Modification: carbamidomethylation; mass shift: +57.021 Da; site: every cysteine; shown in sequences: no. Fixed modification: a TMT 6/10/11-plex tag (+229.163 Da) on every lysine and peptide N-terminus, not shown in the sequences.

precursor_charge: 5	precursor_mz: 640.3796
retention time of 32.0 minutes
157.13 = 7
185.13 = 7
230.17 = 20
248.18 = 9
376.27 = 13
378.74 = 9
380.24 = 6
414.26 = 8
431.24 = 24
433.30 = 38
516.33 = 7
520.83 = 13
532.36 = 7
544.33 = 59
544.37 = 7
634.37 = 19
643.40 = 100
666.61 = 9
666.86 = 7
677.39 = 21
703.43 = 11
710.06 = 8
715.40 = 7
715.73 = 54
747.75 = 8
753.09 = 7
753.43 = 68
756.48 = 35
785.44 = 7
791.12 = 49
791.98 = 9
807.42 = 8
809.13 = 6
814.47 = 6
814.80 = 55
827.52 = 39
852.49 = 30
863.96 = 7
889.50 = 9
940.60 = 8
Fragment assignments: 376.27 [y1 +K], 433.30 [y2 +G], 532.36 [y3 +V], 703.43 [y5 +GN], 634.37 [y13 3+], 677.39 [y14 3+ +E], 715.73 [y15 3+ +D], 753.43 [y16 3+ +L], 791.12 [y17 3+ +L], 814.80 [y18 3+ +A], 852.49 [y19 3+ +L], 431.24 [b2 +NS], 544.33 [b3 +L], 643.40 [b4 +V], 756.48 [b5 +L], 827.52 [b6 +A], 940.60 [b7 +L], 889.50 [b20 3+], 516.33 [a3], 157.13 [int LA-CO], 185.13 [int LA], 230.17 [cleaved tag]
Peptide candidates:
#1 NSLVLALLDEYRPNKPNVGNVGK (very high, 99%)
Error: +2.4 ppm
Intensity explained: 83%
From protein: Acetyl-CoA carboxylase-like protein (CTHT_0021690, G0S3L5)
Position in protein: 979-1001
Measured neutral mass: 3196.862 Da
Order not shown by the fragments: N1-S2, Y11-V18, G19-N20

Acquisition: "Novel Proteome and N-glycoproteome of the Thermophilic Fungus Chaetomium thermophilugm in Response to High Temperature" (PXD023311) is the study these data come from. Organism of origin: Thermochaetoides thermophila. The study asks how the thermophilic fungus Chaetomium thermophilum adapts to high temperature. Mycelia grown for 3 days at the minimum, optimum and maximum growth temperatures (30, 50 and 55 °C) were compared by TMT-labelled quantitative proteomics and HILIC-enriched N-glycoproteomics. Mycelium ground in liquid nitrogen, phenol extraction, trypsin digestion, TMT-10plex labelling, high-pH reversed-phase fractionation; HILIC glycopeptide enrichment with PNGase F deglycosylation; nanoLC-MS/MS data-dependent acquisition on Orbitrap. Sample details: strain: CGMCC 3.17990; material: mycelium; medium: CCM medium; time: 3 days growth; temperature: 30, 50 and 55 °C mixed in one TMT set; fraction: 12. Digested with trypsin. The measurements used Q Exactive Plus as the mass spectrometer and HCD for fragmentation.